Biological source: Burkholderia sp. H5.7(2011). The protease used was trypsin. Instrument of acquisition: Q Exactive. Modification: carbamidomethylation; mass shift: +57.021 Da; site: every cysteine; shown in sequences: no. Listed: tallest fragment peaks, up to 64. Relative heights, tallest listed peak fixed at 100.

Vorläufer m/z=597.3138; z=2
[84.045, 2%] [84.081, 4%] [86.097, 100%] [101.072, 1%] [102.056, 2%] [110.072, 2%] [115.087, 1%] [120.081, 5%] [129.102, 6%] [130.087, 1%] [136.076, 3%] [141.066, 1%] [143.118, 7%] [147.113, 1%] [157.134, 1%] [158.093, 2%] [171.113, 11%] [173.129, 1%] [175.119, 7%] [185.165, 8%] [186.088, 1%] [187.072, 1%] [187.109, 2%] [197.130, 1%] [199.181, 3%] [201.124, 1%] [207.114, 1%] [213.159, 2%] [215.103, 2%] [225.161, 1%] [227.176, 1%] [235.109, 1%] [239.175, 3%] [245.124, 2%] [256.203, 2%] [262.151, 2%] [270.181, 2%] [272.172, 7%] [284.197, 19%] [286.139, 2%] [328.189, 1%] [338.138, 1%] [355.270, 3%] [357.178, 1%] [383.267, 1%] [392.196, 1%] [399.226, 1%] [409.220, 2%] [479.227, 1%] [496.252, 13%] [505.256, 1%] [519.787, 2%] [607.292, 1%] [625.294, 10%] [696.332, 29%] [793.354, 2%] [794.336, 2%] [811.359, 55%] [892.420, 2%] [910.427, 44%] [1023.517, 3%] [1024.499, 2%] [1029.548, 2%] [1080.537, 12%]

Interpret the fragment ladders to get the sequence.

Taking the precursor at m/z 597.3138 with its charge of 2+, we get a neutral mass of 1192.613 Da.

y-ion ladder, read starting at the C-terminus, from H2O plus a proton (19.018):
y1 175.119: +156.101 = R
y2 262.151: +87.032 = S
y3 409.220: +147.069 = F
y4 496.252: +87.032 = S
y5 625.294: +129.042 = E
y6 696.332: +71.038 = A
y7 811.359: +115.027 = D
y8 910.427: +99.068 = V
y9 1023.517: +113.090 = L/I
y10 1080.537: +57.020 = G
Taking the last y ion from MH+ leaves 113.08 = L/I

b ions in order from the N-terminus, measured from a proton (1.007):
b2 171.113: +170.106 = a mass that would fit A + V, or G + L/I
b3 284.197: +113.084 = L/I
b4 383.267: +99.070 = V

It matches LGIVDAESFSR, which is 1192.609 Da by calculation. The ladders do not distinguish L from I.

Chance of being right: 99%
Fragment ions: {"imm. E-H2O": 84.045, "imm. L/I": 86.097, "imm. E": 102.056, "imm. F": 120.081, "a2": 143.118, "y1-NH3": 158.093, "b2": 171.113, "y1": 175.119, "IV-CO internal": 185.165, "DA internal": 187.072, "VD-CO internal": 187.109, "SF-CO internal": 207.114, "IV internal": 213.159, "VD internal": 215.103, "SF internal": 235.109, "y2-NH3": 245.124, "a3": 256.203, "y2": 262.151, "GIV internal": 270.181, "b3": 284.197, "VDA internal": 286.139, "IVD internal": 328.189, "a4": 355.270, "b4": 383.267, "y3-NH3": 392.196, "IVDA internal": 399.226, "y3": 409.220, "y4-NH3": 479.227, "y4": 496.252, "y5": 625.294, "y6": 696.332, "y7-H2O": 793.354, "y7-NH3": 794.336, "y7": 811.359, "y8-H2O": 892.420, "y8": 910.427, "y9": 1023.517, "y10": 1080.537}